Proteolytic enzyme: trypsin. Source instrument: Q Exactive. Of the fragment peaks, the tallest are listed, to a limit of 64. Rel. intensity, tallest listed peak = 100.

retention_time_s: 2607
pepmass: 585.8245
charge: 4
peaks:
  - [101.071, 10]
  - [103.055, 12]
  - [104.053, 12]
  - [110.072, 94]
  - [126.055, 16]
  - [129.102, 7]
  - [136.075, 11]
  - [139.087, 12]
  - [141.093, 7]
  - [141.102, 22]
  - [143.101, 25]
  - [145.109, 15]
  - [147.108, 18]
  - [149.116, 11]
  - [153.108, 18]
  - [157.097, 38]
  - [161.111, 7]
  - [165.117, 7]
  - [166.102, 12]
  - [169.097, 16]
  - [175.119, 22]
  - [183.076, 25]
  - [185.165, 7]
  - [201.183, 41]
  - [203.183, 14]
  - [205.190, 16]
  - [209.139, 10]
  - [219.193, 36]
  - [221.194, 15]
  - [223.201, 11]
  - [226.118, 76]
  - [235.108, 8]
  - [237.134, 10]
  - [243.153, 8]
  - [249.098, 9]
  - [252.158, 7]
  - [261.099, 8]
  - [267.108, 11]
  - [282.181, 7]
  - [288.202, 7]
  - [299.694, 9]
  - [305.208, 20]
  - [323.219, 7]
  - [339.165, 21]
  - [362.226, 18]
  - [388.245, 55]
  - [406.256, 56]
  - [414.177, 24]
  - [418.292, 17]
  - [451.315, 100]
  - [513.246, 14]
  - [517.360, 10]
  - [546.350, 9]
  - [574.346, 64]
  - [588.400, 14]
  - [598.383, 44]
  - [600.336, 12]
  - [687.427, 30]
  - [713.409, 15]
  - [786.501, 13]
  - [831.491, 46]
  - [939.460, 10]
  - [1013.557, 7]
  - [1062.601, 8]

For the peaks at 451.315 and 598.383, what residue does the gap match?
The interval measures 147.068 and matches phenylalanine (F), residue mass 147.068.

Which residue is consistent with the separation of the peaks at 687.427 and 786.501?
The gap equals 99.074 and corresponds to valine (V), which has a residue mass of 99.068.

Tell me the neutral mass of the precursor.
That works out to 2339.269 Da: (m/z − 1.00728) × 4.

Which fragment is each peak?
451.315 is y1 +K[iTRAQ8plex]; 598.383 is y2 +F; 299.694 is y2^2; 713.409 is y3 +D; 406.256 is b1 +[iTRAQ8plex]-T; 574.346 is b3 +PA; 687.427 is b4 +L; 786.501 is b5 +V; 1062.601 is b7 +FE; 600.336 is b8^2 +H; 546.350 is a3; 282.181 is int PAL; 414.177 is int FEH; 110.072 is immonium H; 305.208 is cleaved tag

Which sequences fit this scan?
#1 [iTRAQ8plex]-TPALVFEHVNNTDFK[iTRAQ8plex] - 0.99

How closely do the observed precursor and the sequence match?
Calculated m/z: 585.8257; error: -2.0 ppm.

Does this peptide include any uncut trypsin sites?
No missed cleavages.